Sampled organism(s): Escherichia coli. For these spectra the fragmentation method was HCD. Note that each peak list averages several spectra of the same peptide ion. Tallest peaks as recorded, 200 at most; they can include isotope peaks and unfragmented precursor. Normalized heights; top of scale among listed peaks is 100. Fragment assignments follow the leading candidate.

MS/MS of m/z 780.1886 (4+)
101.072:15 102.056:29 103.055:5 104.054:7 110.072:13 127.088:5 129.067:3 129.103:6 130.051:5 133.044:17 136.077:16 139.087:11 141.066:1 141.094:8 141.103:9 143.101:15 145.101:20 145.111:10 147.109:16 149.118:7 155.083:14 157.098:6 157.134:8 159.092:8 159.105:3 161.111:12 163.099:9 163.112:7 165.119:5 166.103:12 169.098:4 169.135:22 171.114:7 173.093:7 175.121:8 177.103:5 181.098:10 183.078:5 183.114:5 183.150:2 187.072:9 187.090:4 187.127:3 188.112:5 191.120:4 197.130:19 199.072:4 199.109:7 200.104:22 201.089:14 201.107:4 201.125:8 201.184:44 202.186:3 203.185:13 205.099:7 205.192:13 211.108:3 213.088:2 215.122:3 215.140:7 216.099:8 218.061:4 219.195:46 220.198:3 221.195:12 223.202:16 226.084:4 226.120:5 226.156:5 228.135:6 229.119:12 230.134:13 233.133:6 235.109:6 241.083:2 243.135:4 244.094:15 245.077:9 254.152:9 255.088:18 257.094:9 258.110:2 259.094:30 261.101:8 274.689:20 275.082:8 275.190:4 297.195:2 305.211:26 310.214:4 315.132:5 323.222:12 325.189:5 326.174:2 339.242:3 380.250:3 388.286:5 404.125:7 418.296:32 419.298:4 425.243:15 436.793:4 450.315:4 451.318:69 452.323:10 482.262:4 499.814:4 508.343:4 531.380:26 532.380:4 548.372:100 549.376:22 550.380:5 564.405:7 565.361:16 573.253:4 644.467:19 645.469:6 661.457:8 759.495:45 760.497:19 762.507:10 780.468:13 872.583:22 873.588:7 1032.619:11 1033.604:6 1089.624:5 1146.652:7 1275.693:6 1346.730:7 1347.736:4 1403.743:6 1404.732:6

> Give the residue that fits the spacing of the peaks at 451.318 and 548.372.
The gap amounts to 97.054; the matching residue is proline (P) at residue mass 97.053.

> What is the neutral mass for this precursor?
By the relation M = (m/z − 1.00728) × 4, M is 3116.725 Da.

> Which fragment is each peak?
Imm-E: 102.056
Imm-C(cam): 133.044
internal GGE-H2O: 226.084
internal AGP: 226.120
internal GGE: 244.094
internal GPV: 254.152
internal GEA: 258.110
y2^2: 274.689
internal C[Carbamidomethyl]GG: 275.082
y2^2 iso1: 275.190
tag ion: 305.211
internal PVI: 310.214
internal NEA: 315.132
internal AGPV: 325.189
internal C[Carbamidomethyl]GGE: 404.125
b1: 418.296
b1 iso1: 419.298
internal PVID: 425.243
y1: 451.318
y1 iso1: 452.323
b2: 531.380
b2 iso1: 532.380
y2: 548.372
y2 iso1: 549.376
y2 iso2: 550.380
b3: 644.467
b3 iso1: 645.469
y3: 661.457
b4: 759.495
b4 iso1: 760.497
y4: 762.507
b5: 872.583
b5 iso1: 873.588
b6: 1032.619
b7: 1089.624
b8: 1146.652
b9: 1275.693
b10: 1346.730
b10 iso1: 1347.736
b11: 1403.743
b11 iso1: 1404.732

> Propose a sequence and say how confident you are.
1. [iTRAQ8plex]-LLIDIC[Carbamidomethyl]GGEAGPVIDITNEATLPK[iTRAQ8plex] - very high, 99%

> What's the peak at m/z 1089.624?
m/z 1089.624 is assigned as b7, that is, the first 7 residues (LLIDICG), charge 1+.

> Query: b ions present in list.
b1, b2, b3, b4, b5, b6, b7, b8, b9, b10 and b11.